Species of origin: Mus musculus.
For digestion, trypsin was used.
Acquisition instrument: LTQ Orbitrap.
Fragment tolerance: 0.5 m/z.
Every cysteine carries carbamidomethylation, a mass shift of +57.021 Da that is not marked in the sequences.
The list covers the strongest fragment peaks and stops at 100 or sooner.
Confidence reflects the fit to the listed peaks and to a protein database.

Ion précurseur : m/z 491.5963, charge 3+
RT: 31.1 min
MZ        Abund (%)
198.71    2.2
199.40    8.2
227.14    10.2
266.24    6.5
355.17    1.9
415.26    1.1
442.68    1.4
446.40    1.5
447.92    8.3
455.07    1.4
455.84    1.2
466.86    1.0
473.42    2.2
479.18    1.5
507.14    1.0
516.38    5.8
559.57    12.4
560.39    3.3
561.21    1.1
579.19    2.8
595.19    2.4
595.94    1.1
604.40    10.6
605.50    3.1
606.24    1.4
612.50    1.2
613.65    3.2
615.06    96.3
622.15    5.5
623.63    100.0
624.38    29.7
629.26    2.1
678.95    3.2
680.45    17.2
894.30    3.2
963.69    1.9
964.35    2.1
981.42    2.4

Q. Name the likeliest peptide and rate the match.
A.
1) LIQSHPESAEDLK(+6.02) (firm)

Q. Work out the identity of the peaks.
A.
ion	m/z
y11 2+	623.63
y11-H2O 2+	615.06
y12 2+	680.45
y10 2+	559.57
b11 2+	604.40
b2	227.14
y8 2+	447.92
y2	266.24
y9 2+	516.38
y8	894.30
b5	579.19
b11-H2O 2+	595.19
b9-H2O 2+	473.42

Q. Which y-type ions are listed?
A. y2, y8, y9, y10, y11 and y12.

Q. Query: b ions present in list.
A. b2, b5 and b11.

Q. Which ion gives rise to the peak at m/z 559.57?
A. The ion y10 2+ gives the peak at m/z 559.57; it corresponds to the last 10 residues (SHPESAEDLK), charge 2+.